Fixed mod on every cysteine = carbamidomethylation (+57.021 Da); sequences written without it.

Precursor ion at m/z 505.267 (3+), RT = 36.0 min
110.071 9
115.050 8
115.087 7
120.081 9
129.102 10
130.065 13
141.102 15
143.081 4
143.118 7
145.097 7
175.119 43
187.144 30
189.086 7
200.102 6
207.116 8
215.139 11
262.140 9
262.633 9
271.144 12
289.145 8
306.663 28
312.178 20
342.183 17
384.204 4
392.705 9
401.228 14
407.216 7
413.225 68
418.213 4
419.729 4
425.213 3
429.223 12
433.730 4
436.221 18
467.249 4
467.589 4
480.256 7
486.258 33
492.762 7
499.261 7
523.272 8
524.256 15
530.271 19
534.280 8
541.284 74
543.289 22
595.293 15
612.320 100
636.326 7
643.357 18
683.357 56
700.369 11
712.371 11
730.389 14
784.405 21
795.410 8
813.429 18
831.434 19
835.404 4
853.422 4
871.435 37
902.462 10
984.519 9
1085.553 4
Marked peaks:
- 175.12: y1 +R
- 312.18: y2 +H
- 413.23: y3 +T
- 207.12: y3(2+)
- 541.28: y4 +Q
- 271.14: y4(2+)
- 612.32: y5 +A
- 306.66: y5(2+)
- 683.36: y6 +A
- 342.18: y6(2+)
- 784.41: y7 +T
- 392.71: y7(2+)
- 871.44: y8 +S
- 436.22: y8(2+)
- 984.52: y9 +L
- 492.76: y9(2+)
- 1085.55: y10 +T
- 543.29: y10(2+)
- 636.33: y11(2+) +W
- 429.22: b2 +K(gg)W
- 530.27: b3 +T
- 643.36: b4 +L
- 730.39: b5 +S
- 831.43: b6 +T
- 902.46: b7 +A
- 523.27: y4-18
- 524.26: y4-17
- 262.14: y4-18(2+)
- 262.63: y4-17(2+)
- 595.29: y5-17
- 853.42: y8-18
- 534.28: y10-18(2+)
- 712.37: b5-18
- 813.43: b6-18
- 407.22: b6-18(2+)
- 401.23: a2
- 499.26: precursor-18(3+)
- 115.09: internal-AA-28
- 143.08: internal-AA
- 187.14: internal-TL-28
- 189.09: internal-ST
- 200.10: internal-AQ
- 215.14: internal-TL
- 110.07: imm(H)
Best match: K(gg)WTLSTAAQTHR (prob. 99%)
Modifications: a diglycine remnant of ubiquitin on K1
Theoretical neutral mass: 1512.7797 Da
Matched intensity: 84%
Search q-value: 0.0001
From protein: GEM-interacting protein (Gmip, Q6PGG2)
Order taken from the database: none

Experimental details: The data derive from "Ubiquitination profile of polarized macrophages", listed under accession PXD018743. This sample is of Mus musculus origin. Experimental condition: material: macrophages; treatment: lipopolysaccharide; extract: K-ε-GG ubiquitin remnant peptide enrichment. Protease for the digest: trypsin. Fragmentation was carried out by HCD, with Q Exactive as the instrument.